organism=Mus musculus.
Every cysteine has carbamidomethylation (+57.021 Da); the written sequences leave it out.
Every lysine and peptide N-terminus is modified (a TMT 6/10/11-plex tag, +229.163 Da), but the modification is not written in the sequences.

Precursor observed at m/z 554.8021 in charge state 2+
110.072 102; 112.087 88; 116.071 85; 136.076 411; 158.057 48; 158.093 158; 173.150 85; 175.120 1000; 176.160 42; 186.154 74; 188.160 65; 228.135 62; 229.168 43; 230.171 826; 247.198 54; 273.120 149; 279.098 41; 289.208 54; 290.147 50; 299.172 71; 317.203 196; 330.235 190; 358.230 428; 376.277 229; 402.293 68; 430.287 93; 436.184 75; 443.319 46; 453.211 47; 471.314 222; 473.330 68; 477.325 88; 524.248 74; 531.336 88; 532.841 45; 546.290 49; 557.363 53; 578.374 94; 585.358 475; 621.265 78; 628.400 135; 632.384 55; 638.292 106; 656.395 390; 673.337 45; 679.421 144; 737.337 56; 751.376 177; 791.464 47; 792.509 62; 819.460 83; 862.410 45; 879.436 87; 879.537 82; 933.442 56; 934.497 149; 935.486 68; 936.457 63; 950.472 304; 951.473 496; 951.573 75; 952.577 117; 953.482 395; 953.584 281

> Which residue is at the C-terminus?
R (arginine).

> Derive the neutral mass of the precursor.
Using (m/z − 1.00728) × 2, the mass is 1107.590 Da.

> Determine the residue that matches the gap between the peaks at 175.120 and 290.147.
Measured gap 115.027 versus residue mass 115.027: a match to asparagine (N) with deamidation.

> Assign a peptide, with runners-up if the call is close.
QLNAYN[Deamidated]R, 99%

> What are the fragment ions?
* 112.087 = imm(R-NH3)
* 136.076 = imm(Y)
* 158.093 = y(1)-NH3
* 175.120 = y(1)
* 228.135 = LN internal
* 230.171 = tag ion
* 273.120 = y(2)-NH3
* 279.098 = YN[Deamidated] internal
* 290.147 = y(2)
* 299.172 = LNA internal
* 330.235 = a(1)
* 358.230 = b(1)
* 436.184 = y(3)-NH3
* 443.319 = a(2)
* 453.211 = y(3)
* 471.314 = b(2)
* 524.248 = y(4)
* 546.290 = p-NH3²⁺
* 557.363 = a(3)
* 585.358 = b(3)
* 621.265 = y(5)-NH3
* 628.400 = a(4)
* 638.292 = y(5)
* 656.395 = b(4)
* 751.376 = y(6)
* 791.464 = a(5)
* 819.460 = b(5)

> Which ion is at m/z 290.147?
The peak at m/z 290.147 comes from y(2), that is, the last 2 residues (NR), charge 1+.